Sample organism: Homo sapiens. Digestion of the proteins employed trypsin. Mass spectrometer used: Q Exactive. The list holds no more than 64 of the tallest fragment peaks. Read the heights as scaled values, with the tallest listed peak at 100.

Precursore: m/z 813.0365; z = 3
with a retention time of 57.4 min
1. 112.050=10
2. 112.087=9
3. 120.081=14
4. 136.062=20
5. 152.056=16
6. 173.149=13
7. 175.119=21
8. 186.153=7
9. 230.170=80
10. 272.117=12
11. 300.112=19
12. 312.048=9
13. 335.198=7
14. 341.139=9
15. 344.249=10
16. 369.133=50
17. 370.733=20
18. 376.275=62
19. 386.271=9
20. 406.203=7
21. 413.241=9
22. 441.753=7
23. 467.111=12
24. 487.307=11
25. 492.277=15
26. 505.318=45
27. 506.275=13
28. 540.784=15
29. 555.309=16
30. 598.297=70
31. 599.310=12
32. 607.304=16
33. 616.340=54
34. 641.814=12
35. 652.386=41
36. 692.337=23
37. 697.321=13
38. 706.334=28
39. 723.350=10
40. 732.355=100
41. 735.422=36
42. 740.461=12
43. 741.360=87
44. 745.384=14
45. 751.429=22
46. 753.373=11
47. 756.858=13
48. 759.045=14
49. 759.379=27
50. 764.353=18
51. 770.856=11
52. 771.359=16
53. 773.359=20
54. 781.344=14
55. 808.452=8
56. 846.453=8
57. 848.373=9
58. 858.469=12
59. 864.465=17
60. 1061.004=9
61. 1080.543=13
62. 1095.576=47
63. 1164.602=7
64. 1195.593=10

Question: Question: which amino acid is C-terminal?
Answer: Lysine [K].

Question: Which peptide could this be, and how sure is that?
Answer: [TMT6plex]-REGPVGGES[Phospho]DSEEM[Oxidation]FEK[TMT6plex]
How sure: 95%

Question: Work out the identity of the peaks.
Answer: 112.09 = immonium R-17, 120.08 = immonium F, 230.17 = intact tag, 335.20 = b4^2, 376.28 = y1, 386.27 = b1, 413.24 = b6^2, 441.75 = b7^2, 487.31 = y2-18, 505.32 = y2, 506.28 = b8^2, 540.78 = b9-98^2, 555.31 = b3-17, 598.30 = b10-98^2, 641.81 = b11-98^2, 652.39 = y3, 706.33 = b12-98^2, 735.42 = y4-64, 751.43 = b5-17, 770.86 = b13-98^2, 771.36 = b13-98^2 isotope, 808.45 = b6-17, 864.47 = y5-64, 1080.54 = y7-64, 1195.59 = b10-98